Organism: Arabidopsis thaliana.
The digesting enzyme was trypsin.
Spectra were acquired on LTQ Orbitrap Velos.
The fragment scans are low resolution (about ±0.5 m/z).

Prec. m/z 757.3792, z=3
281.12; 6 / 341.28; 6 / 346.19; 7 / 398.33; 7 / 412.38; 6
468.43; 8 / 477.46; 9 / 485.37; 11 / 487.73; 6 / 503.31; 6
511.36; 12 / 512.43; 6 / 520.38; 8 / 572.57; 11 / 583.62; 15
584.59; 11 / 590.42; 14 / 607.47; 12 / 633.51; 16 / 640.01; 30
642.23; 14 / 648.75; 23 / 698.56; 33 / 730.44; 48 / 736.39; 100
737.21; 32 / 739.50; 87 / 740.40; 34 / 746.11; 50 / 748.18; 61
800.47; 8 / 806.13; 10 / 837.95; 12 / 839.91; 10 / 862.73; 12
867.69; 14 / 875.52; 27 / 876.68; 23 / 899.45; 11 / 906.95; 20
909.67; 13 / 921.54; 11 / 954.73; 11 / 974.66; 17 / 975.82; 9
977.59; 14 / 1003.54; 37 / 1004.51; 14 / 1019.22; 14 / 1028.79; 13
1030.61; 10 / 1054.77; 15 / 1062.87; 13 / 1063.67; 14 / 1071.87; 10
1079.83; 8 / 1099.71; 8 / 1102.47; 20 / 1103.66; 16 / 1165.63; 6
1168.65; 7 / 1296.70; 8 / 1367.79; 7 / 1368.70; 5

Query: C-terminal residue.
Lysine (K)

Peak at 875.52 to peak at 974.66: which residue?
Difference 99.14, in line with valine (V) (residue mass 99.07).

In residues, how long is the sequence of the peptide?
Residue count: 20.

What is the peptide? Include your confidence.
LTEDHIPM(+15.99)LTEVLGDEDKAK (99%)

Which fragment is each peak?
- 346.19: y3
- 477.46: b8^2
- 487.73: y9^2
- 590.42: y5
- 640.01: b11-H2O^2
- 648.75: b11^2
- 698.56: b12^2
- 746.11: b13-H2O^2
- 837.95: y15^2
- 875.52: y8
- 906.95: y16^2
- 974.66: y9
- 975.82: y9 13C
- 1028.79: y18^2
- 1062.87: b19^2
- 1296.70: b11

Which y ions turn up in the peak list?
y3, y5, y8, y9, y15, y16 and y18.

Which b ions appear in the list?
b8, b11, b12 and b19.

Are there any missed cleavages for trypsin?
The missed-cleavage count is 1, with no cut after K18.

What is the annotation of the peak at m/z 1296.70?
m/z 1296.70 is due to b11, that is, the first 11 residues (LTEDHIPMLTE), charge 1+.